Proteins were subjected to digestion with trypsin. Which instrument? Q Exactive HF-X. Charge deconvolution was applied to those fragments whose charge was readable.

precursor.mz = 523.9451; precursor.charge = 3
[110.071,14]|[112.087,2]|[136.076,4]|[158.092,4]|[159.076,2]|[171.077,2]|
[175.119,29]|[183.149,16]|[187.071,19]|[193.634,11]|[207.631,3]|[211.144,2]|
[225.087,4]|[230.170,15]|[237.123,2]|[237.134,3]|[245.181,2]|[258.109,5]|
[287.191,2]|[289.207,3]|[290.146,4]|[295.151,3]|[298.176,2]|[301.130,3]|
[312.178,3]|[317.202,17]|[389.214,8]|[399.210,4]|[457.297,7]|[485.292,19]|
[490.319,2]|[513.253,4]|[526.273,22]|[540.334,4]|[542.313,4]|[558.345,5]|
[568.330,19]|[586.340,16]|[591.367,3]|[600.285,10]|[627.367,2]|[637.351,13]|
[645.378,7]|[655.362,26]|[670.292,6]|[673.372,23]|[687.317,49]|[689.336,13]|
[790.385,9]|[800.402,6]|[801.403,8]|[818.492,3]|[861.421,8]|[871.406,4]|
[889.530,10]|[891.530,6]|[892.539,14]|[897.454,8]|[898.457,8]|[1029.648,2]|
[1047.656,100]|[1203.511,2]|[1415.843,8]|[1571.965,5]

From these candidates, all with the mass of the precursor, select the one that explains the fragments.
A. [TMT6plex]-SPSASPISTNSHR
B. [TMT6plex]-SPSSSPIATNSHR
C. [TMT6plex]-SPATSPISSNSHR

Answer: C ([TMT6plex]-SPATSPISSNSHR).

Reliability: 99%
Explained peaks: immonium H (110.071); immonium R-NH3 (112.087); y1-NH3 (158.092); y1 (175.119); internal PI-CO (183.149); internal PI (211.144); cleaved tag (230.170); a1 (289.207); y2-NH3 (295.151); internal SPI (298.176); y2 (312.178); b1 (317.202); y3 (399.210); a3 (457.297); b3 (485.292); y4 (513.253); a4 (558.345); b4-H2O (568.330); b4 (586.340); y5 (600.285); a5 (645.378); b5-H2O (655.362); y6-NH3 (670.292); b5 (673.372); y6 (687.317); y7 (800.402); y8 (897.454); y8 isotope (898.457)